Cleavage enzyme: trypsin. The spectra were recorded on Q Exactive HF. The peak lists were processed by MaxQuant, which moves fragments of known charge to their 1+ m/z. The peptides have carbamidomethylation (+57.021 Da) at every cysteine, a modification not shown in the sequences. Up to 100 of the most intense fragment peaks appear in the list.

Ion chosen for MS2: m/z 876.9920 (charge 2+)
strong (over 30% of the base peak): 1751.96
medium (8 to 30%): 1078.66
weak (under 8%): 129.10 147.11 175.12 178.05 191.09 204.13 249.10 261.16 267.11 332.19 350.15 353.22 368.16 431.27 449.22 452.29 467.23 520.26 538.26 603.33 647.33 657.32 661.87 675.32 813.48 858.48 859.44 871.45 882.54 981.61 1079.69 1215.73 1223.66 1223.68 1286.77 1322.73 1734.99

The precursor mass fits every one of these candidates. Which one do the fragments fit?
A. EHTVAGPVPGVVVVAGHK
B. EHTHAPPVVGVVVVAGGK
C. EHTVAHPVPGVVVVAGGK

Candidate C. Matched b and y fragment ions: 7 for A, 10 for B and 19 for C.

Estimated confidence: 0.99
Fragment matches:
- y1-H2O, 129.10
- y1, 147.11
- y2, 204.13
- b2-H2O, 249.10
- y3, 261.16
- b2, 267.11
- y4, 332.19
- b3-H2O, 350.15
- internal VPGV, 353.22
- b3, 368.16
- y5, 431.27
- b4-H2O, 449.22
- internal PGVVV, 452.29
- b4, 467.23
- b5-H2O, 520.26
- b5, 538.26
- b12-H2O++, 603.33
- a6, 647.33
- b6-H2O, 657.32
- b13++, 661.87
- b6, 675.32
- b8, 871.45
- y10, 882.54
- y11, 981.61
- y12, 1078.66
- y13, 1215.73
- b12, 1223.66
- y14, 1286.77
- b13, 1322.73